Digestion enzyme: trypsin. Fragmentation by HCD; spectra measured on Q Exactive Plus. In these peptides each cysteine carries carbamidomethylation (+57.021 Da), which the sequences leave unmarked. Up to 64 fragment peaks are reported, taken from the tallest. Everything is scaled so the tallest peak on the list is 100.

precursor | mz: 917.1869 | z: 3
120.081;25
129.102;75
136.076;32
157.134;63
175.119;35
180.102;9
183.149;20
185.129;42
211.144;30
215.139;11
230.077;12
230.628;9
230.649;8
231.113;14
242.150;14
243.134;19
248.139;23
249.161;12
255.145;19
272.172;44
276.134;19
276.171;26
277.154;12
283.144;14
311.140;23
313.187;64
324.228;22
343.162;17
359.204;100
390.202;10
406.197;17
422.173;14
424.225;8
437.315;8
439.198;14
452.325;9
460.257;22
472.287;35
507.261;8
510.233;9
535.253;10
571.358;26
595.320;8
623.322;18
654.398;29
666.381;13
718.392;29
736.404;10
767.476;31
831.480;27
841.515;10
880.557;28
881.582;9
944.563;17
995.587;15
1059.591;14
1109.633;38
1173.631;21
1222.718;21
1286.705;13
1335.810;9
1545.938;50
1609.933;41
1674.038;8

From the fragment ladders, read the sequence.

The uncharged mass of the precursor at m/z 917.1869 (3+) is 2748.539 Da.

y ladder, read from the C-terminal end, beginning with water plus a proton (19.018):
y1 175.119: +156.101 = R
y2 272.172: +97.053 = P
y3 359.204: +87.032 = S
y4 472.287: +113.083 = L/I
y5 571.358: +99.071 = V
y6 718.392: +147.034 = M(+15.99)
y7 831.480: +113.088 = L/I
y8 944.563: +113.083 = L/I
y9 1059.591: +115.028 = D
y10 1173.631: +114.040 = N
y11 1286.705: +113.074 = L/I
y 1609.933: +323.228 = residues left unassigned
Interval from the last y ion to the full peptide (MH+): 1139.61 = residues left unassigned

b series, reading in from the N-terminus, initial value a proton (1.007):
b2 185.129: +184.122 = tentatively A + L/I, order unknown
b3 313.187: +128.058 = Q
b4 460.257: +147.070 = F
b5 623.322: +163.065 = Y
b6 736.404: +113.082 = L/I

b 736.404 plus y 1609.933 differs from the neutral mass plus two protons by 404.22 = residues left unassigned

Together the steps give [184.122]QFYL[404.22][323.228]LNDLLM(ox)VLSPR, with each open stretch written as its mass. L = Leu or Ile.

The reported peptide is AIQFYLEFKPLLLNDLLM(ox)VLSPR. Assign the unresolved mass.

- AI: calculated 184.121, observed 184.122
- EFK: calculated 404.206, observed 404.22
- PLL: calculated 323.221, observed 323.228
The whole peptide comes to 2748.529 Da, against 2748.539 measured.

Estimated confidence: confident
What each peak is:
| m/z | ion |
|---|---|
| 120.081 | imm(F) |
| 136.076 | imm(Y) |
| 157.134 | a2 |
| 175.119 | y1 |
| 183.149 | PL-28 internal |
| 185.129 | b2 |
| 211.144 | PL internal |
| 215.139 | LE-28 internal |
| 230.077 | ND internal |
| 242.150 | IQ internal |
| 243.134 | LE internal |
| 248.139 | QF-28 internal |
| 249.161 | YL-28 internal |
| 255.145 | y2-17 |
| 272.172 | y2 |
| 276.134 | QF internal |
| 276.171 | FK internal |
| 277.154 | YL internal |
| 283.144 | FY-28 internal |
| 311.140 | FY internal |
| 313.187 | b3 |
| 324.228 | PLL internal |
| 343.162 | LND internal |
| 359.204 | y3 |
| 390.202 | LEF internal |
| 406.197 | YLE internal |
| 424.225 | FYL internal |
| 437.315 | PLLL internal |
| 439.198 | QFY internal |
| 452.325 | KPLL internal |
| 460.257 | b4 |
| 472.287 | y4 |
| 571.358 | y5 |
| 595.320 | a5 |
| 623.322 | b5 |
| 654.398 | y6-64 |
| 666.381 | PLLLND internal |
| 718.392 | y6 |
| 736.404 | b6 |
| 767.476 | y7-64 |
| 831.480 | y7 |
| 880.557 | y8-64 |
| 944.563 | y8 |
| 995.587 | y9-64 |
| 1059.591 | y9 |
| 1109.633 | y10-64 |
| 1173.631 | y10 |
| 1222.718 | y11-64 |
| 1286.705 | y11 |
| 1545.938 | y14-64 |
| 1609.933 | y14 |
| 1674.038 | y15-64 |